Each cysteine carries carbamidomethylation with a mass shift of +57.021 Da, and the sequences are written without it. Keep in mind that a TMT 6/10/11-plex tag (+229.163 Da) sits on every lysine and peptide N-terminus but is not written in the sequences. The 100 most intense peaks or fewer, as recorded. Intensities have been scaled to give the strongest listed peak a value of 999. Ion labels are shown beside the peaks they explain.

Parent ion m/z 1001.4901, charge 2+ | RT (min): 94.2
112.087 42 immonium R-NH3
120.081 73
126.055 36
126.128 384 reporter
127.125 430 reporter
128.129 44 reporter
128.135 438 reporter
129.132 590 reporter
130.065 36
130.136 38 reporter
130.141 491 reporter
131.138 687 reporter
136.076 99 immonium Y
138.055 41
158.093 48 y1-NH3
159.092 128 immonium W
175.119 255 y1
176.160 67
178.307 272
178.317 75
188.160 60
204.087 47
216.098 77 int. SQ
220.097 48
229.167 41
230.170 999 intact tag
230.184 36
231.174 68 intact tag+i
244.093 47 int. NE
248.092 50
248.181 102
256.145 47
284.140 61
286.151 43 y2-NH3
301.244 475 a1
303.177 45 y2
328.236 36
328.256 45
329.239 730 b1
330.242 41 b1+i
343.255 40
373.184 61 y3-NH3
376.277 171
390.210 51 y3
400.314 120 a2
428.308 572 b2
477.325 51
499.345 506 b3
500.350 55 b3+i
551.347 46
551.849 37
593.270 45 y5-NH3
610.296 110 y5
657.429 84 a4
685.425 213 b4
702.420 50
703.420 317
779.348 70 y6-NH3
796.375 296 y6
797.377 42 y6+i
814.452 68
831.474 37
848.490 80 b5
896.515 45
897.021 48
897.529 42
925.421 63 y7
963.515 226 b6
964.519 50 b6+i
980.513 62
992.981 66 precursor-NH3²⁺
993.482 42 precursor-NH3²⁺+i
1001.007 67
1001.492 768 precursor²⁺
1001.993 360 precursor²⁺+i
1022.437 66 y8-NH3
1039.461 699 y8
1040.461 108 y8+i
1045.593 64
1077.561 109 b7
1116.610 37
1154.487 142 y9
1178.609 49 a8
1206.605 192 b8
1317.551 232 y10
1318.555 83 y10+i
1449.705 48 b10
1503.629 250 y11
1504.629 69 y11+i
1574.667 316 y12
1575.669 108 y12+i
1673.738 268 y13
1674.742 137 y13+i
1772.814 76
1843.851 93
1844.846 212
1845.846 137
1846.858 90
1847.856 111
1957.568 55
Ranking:
- VVAWYDNEWGYSQR (confident, 99%)
Calculated mass: 2000.9584 Da | Precursor error: +3.6 ppm | Matched intensity: 81% | Measured neutral mass: 2000.966 Da | Residues whose order the peaks leave open: none

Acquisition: Sample source (organism): Arabidopsis thaliana. Cleavage enzyme: trypsin. Setup: Orbitrap Fusion Lumos, HCD.